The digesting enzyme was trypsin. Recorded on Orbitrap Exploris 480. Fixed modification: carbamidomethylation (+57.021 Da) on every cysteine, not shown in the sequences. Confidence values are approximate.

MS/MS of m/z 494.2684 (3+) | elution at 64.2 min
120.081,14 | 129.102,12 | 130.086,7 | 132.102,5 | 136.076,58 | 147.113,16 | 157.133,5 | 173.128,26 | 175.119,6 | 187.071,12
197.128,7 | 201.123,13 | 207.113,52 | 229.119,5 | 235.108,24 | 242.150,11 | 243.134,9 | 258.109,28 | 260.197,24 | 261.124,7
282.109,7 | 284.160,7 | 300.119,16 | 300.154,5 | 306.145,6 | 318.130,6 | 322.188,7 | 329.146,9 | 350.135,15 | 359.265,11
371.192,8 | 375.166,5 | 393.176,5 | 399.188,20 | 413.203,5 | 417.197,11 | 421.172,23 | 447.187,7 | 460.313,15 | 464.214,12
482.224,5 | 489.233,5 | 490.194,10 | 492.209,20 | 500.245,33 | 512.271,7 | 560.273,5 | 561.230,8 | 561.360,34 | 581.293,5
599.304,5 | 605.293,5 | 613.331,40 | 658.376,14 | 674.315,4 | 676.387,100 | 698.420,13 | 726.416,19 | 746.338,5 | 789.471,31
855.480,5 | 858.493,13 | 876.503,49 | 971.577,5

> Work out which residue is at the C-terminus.
The residue is lysine (K).

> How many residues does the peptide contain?
Residues: 14.

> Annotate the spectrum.
y1-H2O (129.10) | y1-NH3 (130.09) | imm Y (136.08) | y1 (147.11) | LS-CO internal (173.13) | AD internal (187.07) | LS internal (201.12) | a2 (207.11) | LD internal (229.12) | b2 (235.11) | ADA internal (258.11) | y2 (260.20) | DTT-H2O internal (300.12) | DAL internal (300.15) | b3 (306.15) | DTT internal (318.13) | YAD internal (350.14) | y3 (359.27) | ADAL internal (371.19) | a4 (393.18) | SLDT internal (417.20) | b4 (421.17) | y4 (460.31) | a5 (464.21) | b5 (492.21) | y5 (561.36) | b6 (605.29) | y6-H2O (658.38) | b7-H2O (674.32) | y6 (676.39) | y7 (789.47) | y8-H2O (858.49) | y8 (876.50) | y9-H2O (971.58)

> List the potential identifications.
AYADALSLDTTVLK (confidence 0.99)